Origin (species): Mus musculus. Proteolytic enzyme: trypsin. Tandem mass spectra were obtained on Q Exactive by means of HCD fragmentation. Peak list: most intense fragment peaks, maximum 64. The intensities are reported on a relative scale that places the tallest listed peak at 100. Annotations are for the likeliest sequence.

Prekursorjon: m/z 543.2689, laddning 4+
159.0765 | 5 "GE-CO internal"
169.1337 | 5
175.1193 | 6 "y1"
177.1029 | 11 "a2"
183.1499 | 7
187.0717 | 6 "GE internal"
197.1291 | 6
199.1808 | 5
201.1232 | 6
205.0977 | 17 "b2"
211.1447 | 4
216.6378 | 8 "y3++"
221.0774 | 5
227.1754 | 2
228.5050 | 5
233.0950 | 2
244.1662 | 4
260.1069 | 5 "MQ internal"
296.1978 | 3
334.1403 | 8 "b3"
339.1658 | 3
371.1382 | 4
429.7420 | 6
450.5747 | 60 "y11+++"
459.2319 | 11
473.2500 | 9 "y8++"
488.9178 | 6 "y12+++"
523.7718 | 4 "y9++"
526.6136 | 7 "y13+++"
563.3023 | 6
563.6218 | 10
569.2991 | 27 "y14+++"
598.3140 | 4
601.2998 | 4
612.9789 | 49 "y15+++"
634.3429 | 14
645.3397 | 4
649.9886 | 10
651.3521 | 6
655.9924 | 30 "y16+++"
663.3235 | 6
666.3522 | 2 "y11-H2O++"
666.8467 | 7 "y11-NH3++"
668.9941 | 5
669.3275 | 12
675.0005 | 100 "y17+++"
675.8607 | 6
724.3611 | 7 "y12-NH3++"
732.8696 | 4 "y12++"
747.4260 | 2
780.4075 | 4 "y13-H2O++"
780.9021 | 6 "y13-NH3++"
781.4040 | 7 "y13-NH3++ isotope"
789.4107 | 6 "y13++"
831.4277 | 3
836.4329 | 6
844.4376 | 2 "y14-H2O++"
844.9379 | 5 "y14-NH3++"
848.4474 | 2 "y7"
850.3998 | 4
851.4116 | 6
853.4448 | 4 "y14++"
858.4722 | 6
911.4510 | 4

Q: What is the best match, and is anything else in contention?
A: FGEMQLDFRTPPGFDRTR
Confidence: very high